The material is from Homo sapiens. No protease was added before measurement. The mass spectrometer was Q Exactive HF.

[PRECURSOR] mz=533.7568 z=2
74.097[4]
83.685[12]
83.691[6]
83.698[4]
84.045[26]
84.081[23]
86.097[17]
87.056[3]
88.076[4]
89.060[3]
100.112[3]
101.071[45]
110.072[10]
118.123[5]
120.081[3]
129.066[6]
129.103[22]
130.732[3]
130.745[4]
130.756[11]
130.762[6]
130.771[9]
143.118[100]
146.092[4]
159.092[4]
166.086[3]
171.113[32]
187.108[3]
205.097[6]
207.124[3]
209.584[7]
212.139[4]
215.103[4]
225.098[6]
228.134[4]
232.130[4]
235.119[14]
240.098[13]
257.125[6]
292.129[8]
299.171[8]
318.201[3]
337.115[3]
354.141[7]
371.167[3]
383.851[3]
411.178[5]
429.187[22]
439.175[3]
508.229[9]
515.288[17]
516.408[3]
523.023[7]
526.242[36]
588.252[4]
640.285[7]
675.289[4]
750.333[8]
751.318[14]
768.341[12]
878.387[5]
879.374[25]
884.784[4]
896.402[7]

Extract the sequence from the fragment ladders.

The precursor m/z of 533.7568 at charge 2+ translates to a neutral mass of 1065.499 Da.

y ladder, read from the C-terminal end, beginning with water plus a proton (19.018):
y1 205.097: +186.079 = W
y2 292.129: +87.032 = S
y3 429.187: +137.058 = H
y4 526.242: +97.055 = P
y5 640.285: +114.043 = N
y6 768.341: +128.056 = Q
y7 896.402: +128.061 = Q
Difference between MH+ and the last y ion: 170.10 = a gap that may be A + V, or G + L/I (this step gives no order)

From the N-terminus, the b series, with one proton (1.007) as its origin:
b2 171.113: +170.106 = a gap that may be A + V, or G + L/I (this step gives no order)
b3 299.171: +128.058 = Q

These singly charged ions give only part of the sequence: <gap 170.106>QQNPHSW.

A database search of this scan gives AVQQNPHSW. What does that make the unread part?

Gap 170.106 -> AV (170.106)
Peptide mass: 1065.499 Da (calculated).

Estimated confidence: secure, 99%
Annotated peaks:
143.118 a2
101.071 imm(Q)
526.242 y4
171.113 b2
84.045 imm(Q-NH3)
879.374 y7-NH3
429.187 y3
235.119 int PH
751.318 y6-NH3
768.341 y6
110.072 imm(H)
508.229 y4-H2O
292.129 y2
299.171 b3
750.333 y6-H2O
640.285 y5
896.402 y7
205.097 y1
225.098 int HS
257.125 int QQ
411.178 y3-H2O
878.387 y7-H2O
228.134 int VQ
159.092 imm(W)
371.167 int QQN
207.124 int PH-CO
87.056 imm(N)